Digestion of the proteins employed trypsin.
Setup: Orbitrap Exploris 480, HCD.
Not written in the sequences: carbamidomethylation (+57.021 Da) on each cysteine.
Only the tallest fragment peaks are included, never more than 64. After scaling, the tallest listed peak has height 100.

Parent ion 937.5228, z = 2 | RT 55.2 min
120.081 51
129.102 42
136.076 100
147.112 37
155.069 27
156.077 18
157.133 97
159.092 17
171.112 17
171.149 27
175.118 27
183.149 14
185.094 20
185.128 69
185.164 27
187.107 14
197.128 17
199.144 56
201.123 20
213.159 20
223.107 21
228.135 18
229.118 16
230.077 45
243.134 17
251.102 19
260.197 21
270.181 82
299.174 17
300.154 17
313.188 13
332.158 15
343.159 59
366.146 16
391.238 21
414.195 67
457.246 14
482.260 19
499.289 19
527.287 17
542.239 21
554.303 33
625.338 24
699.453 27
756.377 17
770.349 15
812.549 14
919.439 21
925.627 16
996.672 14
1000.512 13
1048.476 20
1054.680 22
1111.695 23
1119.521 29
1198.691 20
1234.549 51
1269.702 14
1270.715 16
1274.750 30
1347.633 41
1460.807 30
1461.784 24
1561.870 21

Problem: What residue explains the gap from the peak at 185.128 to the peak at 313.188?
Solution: The gap equals 128.060 and corresponds to glutamine (Q), which has a residue mass of 128.059.

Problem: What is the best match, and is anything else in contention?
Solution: LAQTGEYDALIALGAVIR - 99%

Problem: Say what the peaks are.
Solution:
175.118,y1
699.453,y7
812.549,y8
925.627,y9
996.672,y10
1111.695,y11
1274.750,y12
1460.807,y14
1561.870,y15
185.128,b2
313.188,b3
157.133,a2
228.135,internal GAV
300.154,internal DAL
136.076,imm(Y)

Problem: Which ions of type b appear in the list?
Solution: b2 and b3.

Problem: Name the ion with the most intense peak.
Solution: At m/z 136.076 the ion is imm(Y), which denotes the immonium ion of tyrosine.